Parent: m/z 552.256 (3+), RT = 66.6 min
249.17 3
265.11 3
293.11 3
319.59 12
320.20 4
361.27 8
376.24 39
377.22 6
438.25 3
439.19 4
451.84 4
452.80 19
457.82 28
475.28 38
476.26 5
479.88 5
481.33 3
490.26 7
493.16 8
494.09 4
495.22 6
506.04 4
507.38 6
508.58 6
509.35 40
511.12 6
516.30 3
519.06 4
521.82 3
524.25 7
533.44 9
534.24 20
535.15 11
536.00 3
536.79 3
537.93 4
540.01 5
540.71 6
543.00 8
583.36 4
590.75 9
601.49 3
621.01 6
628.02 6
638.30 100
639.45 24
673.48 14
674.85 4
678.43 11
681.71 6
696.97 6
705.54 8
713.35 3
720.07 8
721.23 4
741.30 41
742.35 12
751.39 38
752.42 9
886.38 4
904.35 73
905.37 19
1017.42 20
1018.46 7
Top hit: YEGYDLYLYNWR
Posterior probability: 99%
PTMs: none | Chemical formula: C80H103N17O22 | Monoisotopic mass: 1653.7464 Da | Bonds covered: 6 of 11 | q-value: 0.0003 | Residues the ladder does not order: Y1-E2, G3-L6, W11-R12
Ions assigned: {"a2+": 265.11, "b2+": 293.11, "y4++": 319.59, "y2+": 361.27, "y5++": 376.24, "b7++": 452.80, "y6++": 457.82, "y3+": 475.28, "y3+ M+1": 476.26, "b4-H2O+": 495.22, "b8++": 509.35, "b9++": 590.75, "y4+": 638.30, "y4+ M+1": 639.45, "b6+": 741.30, "b6+ M+1": 742.35, "y5+": 751.39, "y5+ M+1": 752.42, "b7-H2O+": 886.38, "b7+": 904.35, "b7+ M+1": 905.37, "b8+": 1017.42, "b8+ M+1": 1018.46}

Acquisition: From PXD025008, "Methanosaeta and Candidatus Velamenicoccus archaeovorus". Sample details: run type: fraction series; organism: Methanosaeta and Candidatus Velamenicoccus archaeovorus (enrichment culture); material: cells; medium: methanogenic medium with limonene as carbon source; fraction: gel slice 02. Enzyme used for proteolysis: trypsin. Spectra from LTQ Orbitrap Velos, fragmentation method CID. MS2 resolution: low (0.5 m/z tolerance).